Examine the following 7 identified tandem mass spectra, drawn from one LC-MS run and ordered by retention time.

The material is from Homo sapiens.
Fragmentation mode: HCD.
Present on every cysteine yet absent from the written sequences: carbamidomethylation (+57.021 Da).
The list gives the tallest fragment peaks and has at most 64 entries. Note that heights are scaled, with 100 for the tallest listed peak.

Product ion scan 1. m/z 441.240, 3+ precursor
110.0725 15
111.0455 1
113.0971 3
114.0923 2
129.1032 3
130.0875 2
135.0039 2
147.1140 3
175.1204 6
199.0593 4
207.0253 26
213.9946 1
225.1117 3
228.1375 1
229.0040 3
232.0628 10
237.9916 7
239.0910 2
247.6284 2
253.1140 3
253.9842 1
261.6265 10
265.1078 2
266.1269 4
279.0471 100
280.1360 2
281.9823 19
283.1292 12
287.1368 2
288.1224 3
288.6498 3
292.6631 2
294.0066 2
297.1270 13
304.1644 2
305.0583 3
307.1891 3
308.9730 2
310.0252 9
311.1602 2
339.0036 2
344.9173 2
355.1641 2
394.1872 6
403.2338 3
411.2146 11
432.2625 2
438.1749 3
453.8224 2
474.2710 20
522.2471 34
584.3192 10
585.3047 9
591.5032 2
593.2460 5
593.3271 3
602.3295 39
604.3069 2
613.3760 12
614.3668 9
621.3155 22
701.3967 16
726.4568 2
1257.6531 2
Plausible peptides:
* HQQQVVQAVER: 99%
What each peak is:
602.3295,y5+
522.2471,b4+
621.3155,b5+
474.2710,y4+
701.3967,y6+
110.0725,Imm-H
584.3192,y5-H2O+
261.6265,b4++
585.3047,y5-NH3+
175.1204,y1+
394.1872,b3+
266.1269,b2+
253.1140,b4-NH3++
403.2338,y3+
304.1644,y2+
292.6631,y5-H2O++
311.1602,b5++
287.1368,y2-NH3+
228.1375,internal QV

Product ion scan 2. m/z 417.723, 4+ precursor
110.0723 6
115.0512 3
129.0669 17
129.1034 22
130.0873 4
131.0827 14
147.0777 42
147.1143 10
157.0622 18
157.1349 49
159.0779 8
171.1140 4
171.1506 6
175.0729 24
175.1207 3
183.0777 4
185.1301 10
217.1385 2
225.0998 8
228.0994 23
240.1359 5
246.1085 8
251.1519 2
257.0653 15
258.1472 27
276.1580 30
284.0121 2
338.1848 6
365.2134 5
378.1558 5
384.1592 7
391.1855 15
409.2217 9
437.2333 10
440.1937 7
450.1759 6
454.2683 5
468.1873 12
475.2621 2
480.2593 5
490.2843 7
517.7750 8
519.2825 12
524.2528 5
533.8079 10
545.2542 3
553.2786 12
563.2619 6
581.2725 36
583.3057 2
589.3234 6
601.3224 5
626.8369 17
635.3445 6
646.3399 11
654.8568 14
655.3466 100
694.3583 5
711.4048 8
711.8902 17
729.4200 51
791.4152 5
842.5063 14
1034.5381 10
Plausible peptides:
* SSALGGQ[Deamidated]SHLPIKDEK: 99%
What each peak is:
655.3466,y12++
729.4200,y6+
157.1349,internal AL-CO
147.0777,a2+
276.1580,y2+
258.1472,y2-H2O+
175.0729,b2+
228.0994,b3-H2O+
129.1034,y1-H2O+
157.0622,b2-H2O+
711.8902,y13++
626.8369,y11++
391.1855,y3+
842.5063,y7+
131.0827,internal SA-CO
519.2825,y4+
646.3399,y12-H2O++
185.1301,internal AL
437.2333,y12+++
533.8079,y9++
147.1143,y1+
159.0779,internal SA
711.4048,y6-H2O+
225.0998,internal SH
246.1085,b3+
490.2843,y8++
589.3234,y10-H2O++
338.1848,internal SHL
110.0723,Imm-H
454.2683,internal PIKD
365.2134,y6++
130.0873,y1-NH3+
171.1140,internal LG
115.0512,internal GG
251.1519,internal HL

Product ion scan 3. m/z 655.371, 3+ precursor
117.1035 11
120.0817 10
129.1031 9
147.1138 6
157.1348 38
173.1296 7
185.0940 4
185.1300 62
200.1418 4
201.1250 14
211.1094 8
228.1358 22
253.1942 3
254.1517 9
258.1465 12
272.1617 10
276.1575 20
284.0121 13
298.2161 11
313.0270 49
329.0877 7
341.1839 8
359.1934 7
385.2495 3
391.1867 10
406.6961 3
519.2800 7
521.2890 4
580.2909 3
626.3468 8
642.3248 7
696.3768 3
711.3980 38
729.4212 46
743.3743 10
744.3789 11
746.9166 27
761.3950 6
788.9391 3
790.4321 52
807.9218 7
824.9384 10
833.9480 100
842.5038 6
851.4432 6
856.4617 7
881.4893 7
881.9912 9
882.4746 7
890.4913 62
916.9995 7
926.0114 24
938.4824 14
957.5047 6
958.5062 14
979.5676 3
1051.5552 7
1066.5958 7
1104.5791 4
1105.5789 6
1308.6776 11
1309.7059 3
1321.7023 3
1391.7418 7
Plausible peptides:
* LALSSALGGQSHLPIKDEK: 99%
What each peak is:
833.9480,y16++
890.4913,y17++
185.1300,b2+
790.4321,y15++
729.4212,y6+
711.3980,y13++
157.1348,a2+
746.9166,y14++
926.0114,y18++
228.1358,internal LGG
276.1575,y2+
201.1250,internal LS
258.1465,y2-H2O+
298.2161,b3+
272.1617,internal ALS
391.1867,y3+
824.9384,y16-H2O++
129.1031,y1-H2O+
254.1517,internal ALS-H2O
626.3468,y11++
1066.5958,y9+
359.1934,internal ALSS
519.2800,y4+
173.1296,internal LS-CO
916.9995,y18-H2O++
881.4893,b10-NH3+
842.5038,y7+
147.1138,y1+
1105.5789,b12-NH3+
1104.5791,b12-H2O+
979.5676,y8+
385.2495,b4+

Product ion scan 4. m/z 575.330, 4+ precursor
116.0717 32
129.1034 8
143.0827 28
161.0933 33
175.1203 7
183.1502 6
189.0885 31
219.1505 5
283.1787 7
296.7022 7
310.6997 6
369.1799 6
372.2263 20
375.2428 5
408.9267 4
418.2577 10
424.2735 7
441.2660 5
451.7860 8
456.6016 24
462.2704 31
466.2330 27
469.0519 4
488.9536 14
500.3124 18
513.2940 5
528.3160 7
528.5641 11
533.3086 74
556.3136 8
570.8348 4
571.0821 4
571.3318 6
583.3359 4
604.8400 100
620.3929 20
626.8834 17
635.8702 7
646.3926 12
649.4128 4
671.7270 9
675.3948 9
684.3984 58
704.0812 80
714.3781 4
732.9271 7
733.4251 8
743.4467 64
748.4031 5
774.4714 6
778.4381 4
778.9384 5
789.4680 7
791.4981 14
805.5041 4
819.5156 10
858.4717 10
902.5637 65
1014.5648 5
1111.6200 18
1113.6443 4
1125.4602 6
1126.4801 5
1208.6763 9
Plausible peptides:
* STPGLRPVPGKPPGVDPLASSLR: 90%
What each peak is:
604.8400,y12++
704.0812,y21+++
533.3086,y5+
743.4467,y7+
161.0933,a2+
189.0885,b2+
462.2704,y4+
466.2330,internal PPGVD
372.2263,y7++
620.3929,internal PGLRPV
1111.6200,y11+
646.3926,y6+
528.5641,y21++++ iso1
858.4717,y8+
1208.6763,y12+
671.7270,y20+++
556.3136,y11++
283.1787,internal PGK
175.1203,y1+
528.3160,y21++++
571.3318,prec-NH3++++ iso1
369.1799,internal PGVD
1014.5648,y10+
778.9384,b16++ iso1
570.8348,prec-H2O++++
571.0821,prec-NH3++++
778.4381,b16++

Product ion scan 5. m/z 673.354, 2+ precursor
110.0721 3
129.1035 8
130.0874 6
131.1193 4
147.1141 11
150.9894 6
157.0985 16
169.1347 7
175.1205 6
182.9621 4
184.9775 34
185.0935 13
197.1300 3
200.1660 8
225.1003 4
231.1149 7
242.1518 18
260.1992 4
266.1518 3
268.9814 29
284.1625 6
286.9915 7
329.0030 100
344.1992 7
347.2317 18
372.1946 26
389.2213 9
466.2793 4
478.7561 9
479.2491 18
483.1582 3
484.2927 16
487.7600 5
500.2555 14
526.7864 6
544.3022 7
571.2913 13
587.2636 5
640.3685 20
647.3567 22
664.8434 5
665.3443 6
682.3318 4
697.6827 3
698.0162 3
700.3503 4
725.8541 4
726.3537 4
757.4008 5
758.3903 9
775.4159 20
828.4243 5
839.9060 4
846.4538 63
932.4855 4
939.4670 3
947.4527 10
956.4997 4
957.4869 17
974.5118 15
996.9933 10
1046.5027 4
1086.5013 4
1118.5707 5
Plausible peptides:
* [Gln->pyro-Glu]-QFLQAQYHSLK: 99%
What each peak is:
846.4538,y7+
372.1946,b3+
647.3567,y5+
775.4159,y6+
479.2491,y8-NH3++
242.1518,internal LQ
347.2317,y3+
957.4869,y8-NH3+
484.2927,y4+
974.5118,y8+
500.2555,b4+
571.2913,b5+
147.1141,y1+
478.7561,y8-H2O++
758.3903,y6-NH3+
389.2213,internal FLQ
129.1035,y1-H2O+
344.1992,a3+
544.3022,y9++
231.1149,a2+
130.0874,y1-NH3+
665.3443,prec-NH3++ iso1
487.7600,y8++
757.4008,y6-H2O+
664.8434,prec-NH3++
1086.5013,b9+
682.3318,b6-NH3+
225.1003,internal HS
260.1992,y2+
466.2793,y4-H2O+
956.4997,y8-H2O+
110.0721,Imm-H

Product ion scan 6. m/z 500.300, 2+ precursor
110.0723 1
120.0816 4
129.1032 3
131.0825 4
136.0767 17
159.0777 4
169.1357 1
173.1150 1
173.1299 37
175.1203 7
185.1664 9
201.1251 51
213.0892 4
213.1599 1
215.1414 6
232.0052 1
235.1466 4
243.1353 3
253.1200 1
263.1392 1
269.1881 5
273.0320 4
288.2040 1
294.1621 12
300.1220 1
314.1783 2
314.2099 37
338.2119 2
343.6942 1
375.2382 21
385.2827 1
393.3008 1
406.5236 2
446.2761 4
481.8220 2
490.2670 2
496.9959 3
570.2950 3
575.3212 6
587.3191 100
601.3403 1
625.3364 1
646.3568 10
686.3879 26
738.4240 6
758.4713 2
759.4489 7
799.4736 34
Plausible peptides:
* SLLVPDSLR: 99%
What each peak is:
587.3191,y5+
201.1251,b2+
173.1299,a2+
314.2099,b3+
799.4736,y7+
686.3879,y6+
375.2382,y3+
294.1621,y5++
185.1664,internal LV-CO
175.1203,y1+
213.0892,internal PD
570.2950,y5-NH3+
490.2670,y4+
300.1220,internal PDS
343.6942,y6++
213.1599,internal LV
288.2040,y2+

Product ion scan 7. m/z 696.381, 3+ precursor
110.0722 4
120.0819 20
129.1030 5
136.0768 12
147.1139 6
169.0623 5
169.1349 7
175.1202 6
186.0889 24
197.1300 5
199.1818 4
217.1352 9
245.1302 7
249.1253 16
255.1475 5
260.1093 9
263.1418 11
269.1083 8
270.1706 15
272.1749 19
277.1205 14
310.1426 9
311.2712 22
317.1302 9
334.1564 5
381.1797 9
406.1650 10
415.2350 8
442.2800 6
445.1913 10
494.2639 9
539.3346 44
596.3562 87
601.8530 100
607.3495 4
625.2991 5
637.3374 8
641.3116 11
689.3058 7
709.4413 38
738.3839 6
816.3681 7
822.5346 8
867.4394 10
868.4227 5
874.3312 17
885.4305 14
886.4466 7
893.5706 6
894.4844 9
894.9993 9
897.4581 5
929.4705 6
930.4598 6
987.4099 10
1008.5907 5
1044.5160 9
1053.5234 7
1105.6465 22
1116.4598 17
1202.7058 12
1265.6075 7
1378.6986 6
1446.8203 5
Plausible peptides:
* GQMQPVPFPPDALIGPGIPR: 99%
What each peak is:
601.8530,y12++
596.3562,y6+
539.3346,y5+
709.4413,y7+
186.0889,b2+
1105.6465,y11+
120.0819,Imm-F
272.1749,y2+
270.1706,y5++
885.4305,b8+
1202.7058,y12+
641.3116,b6+
445.1913,b4+
317.1302,b3+
494.2639,internal PPDAL
310.1426,internal PPD
260.1093,internal QM
381.1797,internal PPDA
217.1352,internal PF-CO
1265.6075,b12+
245.1302,internal PF
169.1349,internal PV-CO
175.1202,y1+
893.5706,y9+
1378.6986,b13+
442.2800,y4+
255.1475,y2-NH3+
1446.8203,y14+
625.2991,internal PFPPDA
197.1300,internal PV
1008.5907,y10+
169.0623,b2-NH3+
607.3495,internal PPDALI